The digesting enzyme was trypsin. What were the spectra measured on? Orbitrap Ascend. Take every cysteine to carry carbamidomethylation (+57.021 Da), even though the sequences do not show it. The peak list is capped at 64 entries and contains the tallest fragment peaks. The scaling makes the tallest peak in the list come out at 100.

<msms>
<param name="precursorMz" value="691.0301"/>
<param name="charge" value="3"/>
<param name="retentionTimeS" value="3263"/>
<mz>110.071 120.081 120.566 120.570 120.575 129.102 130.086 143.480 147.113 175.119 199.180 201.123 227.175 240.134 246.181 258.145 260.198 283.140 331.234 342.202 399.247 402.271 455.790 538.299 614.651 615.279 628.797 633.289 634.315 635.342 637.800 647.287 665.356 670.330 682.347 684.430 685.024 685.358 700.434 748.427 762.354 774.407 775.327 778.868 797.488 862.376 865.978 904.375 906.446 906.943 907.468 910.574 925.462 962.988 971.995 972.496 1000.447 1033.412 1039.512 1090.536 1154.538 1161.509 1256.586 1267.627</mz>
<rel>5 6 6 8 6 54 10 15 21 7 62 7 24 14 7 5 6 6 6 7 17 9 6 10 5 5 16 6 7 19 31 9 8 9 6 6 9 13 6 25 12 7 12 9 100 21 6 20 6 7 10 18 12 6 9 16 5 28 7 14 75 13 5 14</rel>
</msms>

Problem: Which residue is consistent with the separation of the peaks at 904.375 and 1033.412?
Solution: Measured gap 129.037 versus residue mass 129.043: a match to glutamate (E).

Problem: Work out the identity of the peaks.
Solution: 120.57 b2-H2O^2, 129.10 y1-H2O, 130.09 y1-NH3, 147.11 y1, 240.13 b2-H2O, 258.15 b2, 260.20 y2, 283.14 internal PNA, 331.23 y3, 399.25 y8^2, 402.27 y4, 455.79 y9^2, 538.30 internal PNAIAA, 628.80 b10-H2O^2, 637.80 b10^2, 685.02 p-H2O^3, 685.36 p-NH3^3, 700.43 y7, 775.33 b6, 778.87 b13^2, 797.49 y8, 904.38 b7, 906.45 b16^2, 906.94 b16^2 M+1, 907.47 y16^2, 910.57 y9, 962.99 b17^2, 972.00 y17^2, 972.50 y17^2 M+1, 1033.41 b8, 1161.51 b9, 1256.59 b10-H2O

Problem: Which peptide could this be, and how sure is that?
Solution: KECDELEEKLPNAIAALK - confident, 99%

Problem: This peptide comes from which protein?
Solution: Mitotic chromosome and X-chromosome-associated protein mix-1 (mix-1, Q09591), residues 860 to 877.

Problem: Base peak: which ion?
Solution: m/z 797.488 is y8: the last 8 residues (PNAIAALK), charge 1+.

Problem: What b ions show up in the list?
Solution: b2, b6, b7, b8, b9, b10, b13, b16 and b17.